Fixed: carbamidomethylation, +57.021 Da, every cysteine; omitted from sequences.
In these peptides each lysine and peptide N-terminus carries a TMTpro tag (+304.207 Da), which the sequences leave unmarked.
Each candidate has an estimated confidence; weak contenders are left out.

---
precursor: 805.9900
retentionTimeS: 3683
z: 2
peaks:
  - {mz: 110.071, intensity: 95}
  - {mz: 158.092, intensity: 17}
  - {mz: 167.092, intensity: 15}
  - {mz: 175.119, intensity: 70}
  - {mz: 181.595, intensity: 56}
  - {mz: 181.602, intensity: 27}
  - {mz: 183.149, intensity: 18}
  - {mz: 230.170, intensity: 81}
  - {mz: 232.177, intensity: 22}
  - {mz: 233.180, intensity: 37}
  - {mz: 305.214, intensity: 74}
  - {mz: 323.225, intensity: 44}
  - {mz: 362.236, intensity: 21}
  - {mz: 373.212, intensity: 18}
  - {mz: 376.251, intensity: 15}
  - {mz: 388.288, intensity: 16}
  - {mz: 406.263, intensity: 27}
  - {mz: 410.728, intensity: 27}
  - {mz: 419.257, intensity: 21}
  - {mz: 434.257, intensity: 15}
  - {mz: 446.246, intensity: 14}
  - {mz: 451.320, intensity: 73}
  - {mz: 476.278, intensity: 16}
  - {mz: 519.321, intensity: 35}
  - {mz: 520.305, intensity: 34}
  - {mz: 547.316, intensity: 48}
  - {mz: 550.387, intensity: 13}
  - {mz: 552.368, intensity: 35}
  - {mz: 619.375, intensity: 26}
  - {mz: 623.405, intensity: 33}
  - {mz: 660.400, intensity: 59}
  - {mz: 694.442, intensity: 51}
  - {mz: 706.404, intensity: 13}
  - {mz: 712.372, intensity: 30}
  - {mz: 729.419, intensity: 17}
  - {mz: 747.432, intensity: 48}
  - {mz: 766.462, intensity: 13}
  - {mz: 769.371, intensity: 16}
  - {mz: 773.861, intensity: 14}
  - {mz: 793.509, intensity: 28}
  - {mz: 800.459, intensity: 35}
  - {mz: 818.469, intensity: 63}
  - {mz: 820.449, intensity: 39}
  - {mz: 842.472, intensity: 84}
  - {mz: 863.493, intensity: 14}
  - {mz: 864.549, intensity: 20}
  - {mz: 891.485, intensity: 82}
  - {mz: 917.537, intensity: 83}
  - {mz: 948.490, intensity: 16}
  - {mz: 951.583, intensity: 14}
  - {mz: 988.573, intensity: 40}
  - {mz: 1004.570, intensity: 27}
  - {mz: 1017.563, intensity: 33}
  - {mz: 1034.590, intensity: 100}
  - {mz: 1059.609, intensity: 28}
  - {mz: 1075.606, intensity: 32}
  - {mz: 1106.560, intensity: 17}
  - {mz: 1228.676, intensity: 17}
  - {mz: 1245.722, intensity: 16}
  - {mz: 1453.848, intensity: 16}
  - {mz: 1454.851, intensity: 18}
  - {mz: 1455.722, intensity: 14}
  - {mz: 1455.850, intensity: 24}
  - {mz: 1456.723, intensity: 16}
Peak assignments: 305.214 (intact tag), 362.236 (b(1)), 419.257 (b(2)), 451.320 (y(1)), 476.278 (b(3)), 519.321 (a(4)), 547.316 (b(4)), 552.368 (y(2)), 623.405 (y(3)), 660.400 (b(5)), 694.442 (y(4)), 729.419 (b(6)-H2O), 747.432 (b(6)), 793.509 (y(5)), 800.459 (b(7)-H2O), 818.469 (b(7)), 864.549 (y(6)), 917.537 (b(8)), 951.583 (y(7)), 988.573 (b(9)), 1059.609 (b(10))
Peptide candidates: {"GGGALSAVAATK": 0.99}
Calculated monoisotopic mass: 1609.9649 Da
Precursor mass error: +0.4 ppm
Matched intensity: 39%
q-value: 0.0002

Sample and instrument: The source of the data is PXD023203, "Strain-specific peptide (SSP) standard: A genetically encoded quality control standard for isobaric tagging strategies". The origin of the sample is Mus musculus. Experimental condition: material: liver; mixed channels: liver from 8 mouse strains (129S1/SvImJ, A/J, C57BL/6J, CAST/EiJ, NOD/ShiLtJ, NZO/HlLtJ, PWK/PhJ, WSB/EiJ). The proteins underwent trypsin digestion. Mass spectrometer Orbitrap Eclipse, fragmentation HCD.